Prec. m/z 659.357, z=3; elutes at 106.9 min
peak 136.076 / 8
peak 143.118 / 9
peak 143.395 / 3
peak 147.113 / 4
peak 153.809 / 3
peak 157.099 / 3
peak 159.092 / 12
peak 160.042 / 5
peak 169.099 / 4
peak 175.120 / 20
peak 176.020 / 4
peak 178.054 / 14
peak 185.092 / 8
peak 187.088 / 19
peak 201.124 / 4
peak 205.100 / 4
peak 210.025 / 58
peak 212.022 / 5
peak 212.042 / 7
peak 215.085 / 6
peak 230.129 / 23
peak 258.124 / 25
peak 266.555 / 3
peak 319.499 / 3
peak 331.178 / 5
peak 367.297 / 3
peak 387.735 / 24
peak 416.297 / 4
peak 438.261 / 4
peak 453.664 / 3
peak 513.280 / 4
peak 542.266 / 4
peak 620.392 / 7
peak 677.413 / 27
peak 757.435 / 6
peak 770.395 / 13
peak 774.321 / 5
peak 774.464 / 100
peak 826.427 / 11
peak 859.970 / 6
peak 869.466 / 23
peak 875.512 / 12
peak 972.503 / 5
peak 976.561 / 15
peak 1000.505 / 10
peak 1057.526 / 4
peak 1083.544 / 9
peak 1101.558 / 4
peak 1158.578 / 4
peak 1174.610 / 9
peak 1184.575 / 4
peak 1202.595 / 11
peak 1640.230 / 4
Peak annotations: 175.12 [y1 +R]; 416.30 [y3 +LK]; 620.39 [y5 +GF]; 677.41 [y6 +G]; 774.46 [y7 +P]; 387.74 [y7 2+]; 875.51 [y8 +T]; 438.26 [y8 2+]; 976.56 [y9 +T]; 859.97 [y16 2+]; 258.12 [b2 +AW]; 770.40 [b7]; 869.47 [b8 +V]; 1000.51 [b9 +M]; 1101.56 [b10 +T]; 1202.60 [b11 +T]; 757.44 [y7-NH3]; 1083.54 [b10-H2O]; 230.13 [a2]; 1174.61 [a11]; 159.09 [imm W]
Assignment: AWAGRVEVMTTPGGFLKR
Probability correct: 99%
Modifications: none; Monoisotopic mass: 1975.0462 Da; Bond coverage: 10 of 17; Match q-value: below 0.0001; Protein match: Uncharacterized protein (LtaPh_2206691, A0A640KGV0); Taxon: Leishmania tarentolae; Observed mass: 1975.049 Da; Stretches of unproven order: A1-W2, A3-E7, G14-F15, L16-K17

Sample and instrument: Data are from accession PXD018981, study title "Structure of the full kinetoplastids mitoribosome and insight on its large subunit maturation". The study covers Leishmania tarentolae and Trypanosoma cruzi cruzi. Proteins were cut into peptides with trypsin. The mass spectrometer used for acquisition was Q Exactive.